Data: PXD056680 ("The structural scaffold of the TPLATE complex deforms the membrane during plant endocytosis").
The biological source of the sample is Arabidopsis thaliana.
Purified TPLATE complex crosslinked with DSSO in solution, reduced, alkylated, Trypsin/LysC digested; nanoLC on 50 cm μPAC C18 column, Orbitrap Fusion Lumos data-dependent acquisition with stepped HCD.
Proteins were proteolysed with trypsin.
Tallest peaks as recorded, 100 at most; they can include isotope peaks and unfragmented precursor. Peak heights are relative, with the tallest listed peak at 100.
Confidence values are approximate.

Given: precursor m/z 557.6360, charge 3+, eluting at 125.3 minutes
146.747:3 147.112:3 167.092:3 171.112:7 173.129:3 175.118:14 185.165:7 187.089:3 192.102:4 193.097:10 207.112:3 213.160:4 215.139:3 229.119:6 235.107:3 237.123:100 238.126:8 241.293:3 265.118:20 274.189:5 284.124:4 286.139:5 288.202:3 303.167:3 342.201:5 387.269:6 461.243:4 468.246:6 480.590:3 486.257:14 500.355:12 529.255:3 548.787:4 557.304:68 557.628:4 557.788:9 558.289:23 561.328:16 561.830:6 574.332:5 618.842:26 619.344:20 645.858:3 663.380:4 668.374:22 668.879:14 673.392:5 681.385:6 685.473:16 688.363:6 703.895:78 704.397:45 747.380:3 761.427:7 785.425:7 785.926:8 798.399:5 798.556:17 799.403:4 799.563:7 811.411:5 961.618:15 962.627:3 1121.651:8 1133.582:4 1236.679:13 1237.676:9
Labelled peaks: 175.118 is y1; 274.189 is y2; 387.269 is y3; 500.355 is y4; 685.473 is y5; 798.556 is y6; 961.618 is y7; 1121.651 is y8; 561.328 is y8 2+; 1236.679 is y9; 618.842 is y9 2+; 668.374 is y10 2+; 703.895 is y11 2+; 785.425 is y12 2+; 265.118 is b2; 237.123 is a2; 171.112 is internal AV; 185.165 is internal LV-CO; 207.112 is internal YA-CO; 213.160 is internal LV; 235.107 is internal YA; 286.139 is internal AVD; 238.126 is a2 iso1; 561.830 is y8 2+ iso1; 619.344 is y9 2+ iso1; 668.879 is y10 2+ iso1; 704.397 is y11 2+ iso1; 785.926 is y12 2+ iso1; 799.563 is y6 iso1; 962.627 is y7 iso1; 1237.676 is y9 iso1
Suggested sequence: TYAVDC[Carbamidomethyl]YLK[Carbamidomethyl]LLVR
How sure: highly likely, 90%
Molecular formula: C76H123N19O21S | Monoisotopic mass: 1669.8862 Da | Precursor error: +0.0 ppm | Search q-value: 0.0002 | Neutral mass: 1669.886 Da